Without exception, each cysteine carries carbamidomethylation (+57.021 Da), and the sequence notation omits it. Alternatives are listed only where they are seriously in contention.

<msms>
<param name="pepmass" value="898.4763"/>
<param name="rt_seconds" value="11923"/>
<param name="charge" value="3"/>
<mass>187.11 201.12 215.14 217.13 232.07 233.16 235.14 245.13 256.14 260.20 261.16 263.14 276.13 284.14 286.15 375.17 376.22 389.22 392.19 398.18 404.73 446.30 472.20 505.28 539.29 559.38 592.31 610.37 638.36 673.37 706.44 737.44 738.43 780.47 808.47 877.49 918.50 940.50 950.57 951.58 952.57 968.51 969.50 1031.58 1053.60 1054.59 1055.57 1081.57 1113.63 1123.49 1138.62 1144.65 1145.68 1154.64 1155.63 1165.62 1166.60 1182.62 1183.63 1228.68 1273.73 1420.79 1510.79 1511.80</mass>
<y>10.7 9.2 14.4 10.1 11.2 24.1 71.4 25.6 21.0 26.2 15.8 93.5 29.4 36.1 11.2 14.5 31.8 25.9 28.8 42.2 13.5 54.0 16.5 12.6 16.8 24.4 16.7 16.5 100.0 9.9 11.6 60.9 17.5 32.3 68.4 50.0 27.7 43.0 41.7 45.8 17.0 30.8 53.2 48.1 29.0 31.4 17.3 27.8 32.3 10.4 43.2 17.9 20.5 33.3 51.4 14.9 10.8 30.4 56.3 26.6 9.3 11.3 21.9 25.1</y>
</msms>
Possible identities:
  REPVGVVACITPWN[+0.9840]YPFFLSVLK | 0.90
  REPVGVVACITPWNYPFFLSVLK selected as M+1 | 0.05
Formula: C129H193N29O32S
Theoretical neutral mass: 2692.4087 Da
Matched intensity: 41%
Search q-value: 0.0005
Precursor neutral mass: 2692.407 Da
Residues whose order the peaks leave open: R1-E2, P3-G5, P12-W13, P16-F17, S20-V21, L22-K23
Peak assignments under the best match: y4-NH3++ at 215.14; y2 at 260.20; b2 at 286.15; internal CIT at 375.17; internal PFF at 392.19; b8++ at 404.73; y4 at 446.30; internal PFFL at 505.28; b5 at 539.29; y5 at 559.38; internal PFFLS at 592.31; a6 at 610.37; b6 at 638.36; y6 at 706.44; b7 at 737.44; a8 at 780.47; b8 at 808.47; a9 at 940.50; y8 at 950.57; b9 at 968.51; b10 at 1081.57; y9 at 1113.63; b11 at 1182.62; y10 at 1228.68; y12 at 1511.80

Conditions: The sample was sourced from Schistosoma mansoni. Cleaved with trypsin.